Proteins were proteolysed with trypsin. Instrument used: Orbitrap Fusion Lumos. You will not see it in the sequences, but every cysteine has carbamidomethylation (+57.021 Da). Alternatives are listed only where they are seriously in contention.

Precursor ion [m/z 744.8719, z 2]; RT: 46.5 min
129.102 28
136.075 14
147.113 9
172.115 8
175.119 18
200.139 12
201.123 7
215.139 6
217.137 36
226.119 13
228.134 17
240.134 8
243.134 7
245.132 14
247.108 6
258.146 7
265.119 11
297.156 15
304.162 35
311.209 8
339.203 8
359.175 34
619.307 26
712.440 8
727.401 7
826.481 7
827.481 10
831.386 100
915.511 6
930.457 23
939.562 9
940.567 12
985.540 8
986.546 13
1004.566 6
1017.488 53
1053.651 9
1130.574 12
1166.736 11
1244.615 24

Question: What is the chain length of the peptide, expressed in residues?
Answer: The peptide has 13 residues.

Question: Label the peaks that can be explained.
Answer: 175.119 [y1 +R], 304.162 [y2 +E], 619.307 [y5 +TVD], 831.386 [y7 +PD], 930.457 [y8 +V], 1017.488 [y9 +S], 1130.574 [y10 +L], 1244.615 [y11 +N], 245.132 [b2 +MI], 359.175 [b3 +N], 217.137 [a2], 200.139 [internal-IN-CO], 201.123 [internal-LS], 228.134 [internal-IN]

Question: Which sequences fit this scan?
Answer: MINLSVPDTVDER
Estimated confidence: confident
Competing matches: none

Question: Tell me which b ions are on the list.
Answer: b2 and b3.

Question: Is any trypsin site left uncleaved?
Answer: Zero missed sites.

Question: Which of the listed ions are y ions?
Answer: y1, y2, y5, y7, y8, y9, y10 and y11.